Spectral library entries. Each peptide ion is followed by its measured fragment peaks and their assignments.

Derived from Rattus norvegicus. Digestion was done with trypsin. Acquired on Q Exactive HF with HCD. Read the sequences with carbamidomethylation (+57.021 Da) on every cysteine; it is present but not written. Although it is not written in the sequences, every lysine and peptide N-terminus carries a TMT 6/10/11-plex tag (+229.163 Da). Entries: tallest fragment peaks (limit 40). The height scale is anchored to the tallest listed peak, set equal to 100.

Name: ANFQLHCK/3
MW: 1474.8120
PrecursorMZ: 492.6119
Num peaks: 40
101.071 7 Imm-Q
104.053 11
110.072 27 Imm-H
112.087 9
120.081 11 Imm-F
136.076 10
158.093 15
175.119 41
217.398 14
230.171 59 whole tag
248.181 8
289.132 9
306.160 100
330.226 9
337.188 6 y3²⁺
376.276 38 y1
379.209 33
393.230 13
393.758 9
460.271 10
472.770 7
489.361 19
536.306 17 y2
563.309 7
591.294 8
605.317 20
606.336 9
641.423 8
658.907 8
673.370 6 y3
678.334 76
688.460 12
690.375 8 b4
803.463 7 b5
809.379 9
825.378 7
825.520 6
826.360 18
826.516 8
827.368 21
ID confidence: confident

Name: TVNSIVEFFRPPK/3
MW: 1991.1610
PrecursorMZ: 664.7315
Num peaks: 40
110.072 15
120.081 52 Imm-F
136.076 29
159.092 14
169.098 10
175.119 20
227.103 14
230.171 68 whole tag
248.182 13
250.119 25
278.114 40
331.218 10 b1
335.136 50
336.118 12
376.276 100 y1
448.218 11
459.315 10
473.331 17 y2
510.815 26 y6²⁺
523.347 29
570.383 42 y3
602.373 12
631.362 13 b4
659.418 16
666.371 17
671.434 12
683.376 32
711.904 18 b10²⁺
744.448 15 b5
762.419 11
769.412 13
770.406 86
831.489 12 y12²⁺
882.505 14
883.494 53
917.526 20
918.028 47
956.564 20
972.561 18 b7
1053.598 20
ID confidence: confident

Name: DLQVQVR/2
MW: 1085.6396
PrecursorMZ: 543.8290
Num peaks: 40
101.072 15 Imm-Q
110.072 19
112.087 12 Imm-R-NH3
120.081 16
133.043 11
158.093 18 y1-NH3
175.119 68 y1
230.171 100 whole tag
248.181 31
273.213 17
301.208 34
345.197 28 b1
376.276 43
414.292 36
430.290 11 a2
458.285 15 b2
505.319 11
511.268 17
513.362 26
576.357 25
584.398 12
586.341 45 b3
632.329 11
675.429 30
685.409 27 b4
713.448 13
736.816 13
737.833 10
742.459 28 y6
788.509 23
813.468 34 b5
857.483 11
859.539 17
912.526 12
928.528 26
929.527 45
930.547 59
931.568 72
932.556 48
933.584 33
ID confidence: confident

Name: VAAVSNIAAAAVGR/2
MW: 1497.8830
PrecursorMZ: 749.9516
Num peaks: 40
104.053 21
110.072 15
155.082 15
175.119 49 y1
215.086 13
230.171 89 whole tag
248.181 21
286.122 22
301.244 31 a1
329.240 66 b1
331.213 12 y3
372.718 16
376.276 20
400.276 35 b2
471.315 41 b3
478.293 17
513.814 18
528.777 32
570.384 32 b4
572.354 26
615.360 12 y7
631.344 53
741.442 20 p-NH3²⁺
744.429 66
771.461 19 b6
815.466 56
831.433 29
902.458 14
929.522 35 y10
946.497 14
959.495 27
1028.581 17 y11
1029.564 16
1056.546 100
1099.623 31 y12
1170.662 66 y13
1269.746 14
1340.772 24
1341.766 40
1342.769 43
ID confidence: confident